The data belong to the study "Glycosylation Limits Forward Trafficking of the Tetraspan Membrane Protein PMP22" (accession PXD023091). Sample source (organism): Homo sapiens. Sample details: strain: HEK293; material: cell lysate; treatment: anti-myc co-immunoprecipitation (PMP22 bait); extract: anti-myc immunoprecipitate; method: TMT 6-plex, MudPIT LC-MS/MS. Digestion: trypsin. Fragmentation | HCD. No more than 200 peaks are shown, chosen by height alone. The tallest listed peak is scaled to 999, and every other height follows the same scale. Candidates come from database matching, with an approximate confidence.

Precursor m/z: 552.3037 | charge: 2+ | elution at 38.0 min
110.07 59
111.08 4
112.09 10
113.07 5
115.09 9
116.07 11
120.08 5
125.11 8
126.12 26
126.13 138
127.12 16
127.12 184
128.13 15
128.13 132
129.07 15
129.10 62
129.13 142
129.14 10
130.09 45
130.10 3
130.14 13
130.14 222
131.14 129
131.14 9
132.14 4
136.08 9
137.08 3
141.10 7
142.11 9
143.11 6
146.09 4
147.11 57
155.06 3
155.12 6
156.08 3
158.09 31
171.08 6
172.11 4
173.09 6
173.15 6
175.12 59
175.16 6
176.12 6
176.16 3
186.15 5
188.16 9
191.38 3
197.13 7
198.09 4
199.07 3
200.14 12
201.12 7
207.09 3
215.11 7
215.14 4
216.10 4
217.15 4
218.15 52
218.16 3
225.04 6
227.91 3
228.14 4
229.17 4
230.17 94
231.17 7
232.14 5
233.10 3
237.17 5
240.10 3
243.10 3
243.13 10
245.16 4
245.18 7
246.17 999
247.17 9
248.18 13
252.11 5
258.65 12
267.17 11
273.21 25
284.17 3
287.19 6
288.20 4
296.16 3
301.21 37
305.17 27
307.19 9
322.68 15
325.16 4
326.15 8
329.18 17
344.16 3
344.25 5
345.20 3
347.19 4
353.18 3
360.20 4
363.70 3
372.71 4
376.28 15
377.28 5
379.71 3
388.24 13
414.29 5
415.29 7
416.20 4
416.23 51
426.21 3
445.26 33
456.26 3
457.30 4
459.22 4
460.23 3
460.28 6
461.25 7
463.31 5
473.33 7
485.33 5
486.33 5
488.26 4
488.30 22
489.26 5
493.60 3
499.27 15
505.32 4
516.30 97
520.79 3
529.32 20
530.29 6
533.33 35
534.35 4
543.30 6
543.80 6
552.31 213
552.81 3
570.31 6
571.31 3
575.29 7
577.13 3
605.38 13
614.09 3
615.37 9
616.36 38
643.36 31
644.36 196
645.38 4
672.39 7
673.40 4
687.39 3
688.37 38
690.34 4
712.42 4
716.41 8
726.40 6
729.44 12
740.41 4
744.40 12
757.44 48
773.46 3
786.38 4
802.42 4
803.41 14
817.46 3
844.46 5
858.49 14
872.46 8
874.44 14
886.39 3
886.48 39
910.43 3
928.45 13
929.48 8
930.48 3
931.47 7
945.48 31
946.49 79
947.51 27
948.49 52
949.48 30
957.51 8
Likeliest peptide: (tmt)-ADINTQGR
Confidence: 0.90
Modifications: a TMT 6/10/11-plex tag on the N-terminus; Elemental formula: C42[13C]4H79N14[15N]O16; Monoisotopic mass: 1102.5934 Da; Precursor mass error: -0.5 ppm; Share of listed intensity explained: 39%; From protein: WD repeat and coiled-coil-containing protein (WDCP, Q9H6R7); Neutral mass: 1102.593 Da
Marked peaks:
175.12	y1
232.14	y2
360.20	y3
461.25	y4
575.29	y5
688.37	y6
301.21	b1
416.23	b2
529.32	b3
643.36	b4
744.40	b5
158.09	y1-NH3
215.11	y2-NH3
786.38	y7-NH3
726.40	b5-H2O
273.21	a1
388.24	a2
615.37	a4
543.30	precursor-H2O²⁺
543.80	precursor-NH3²⁺
552.31	precursor²⁺
112.09	immonium R-NH3
230.17	cleaved tag
126.12	reporter
126.13	reporter
127.12	reporter
128.13	reporter
128.13	reporter
129.13	reporter
129.14	reporter
130.14	reporter
130.14	reporter
131.14	reporter
131.14	reporter
132.14	reporter+i
176.12	y1+i
231.17	cleaved tag+i
552.81	precursor²⁺+i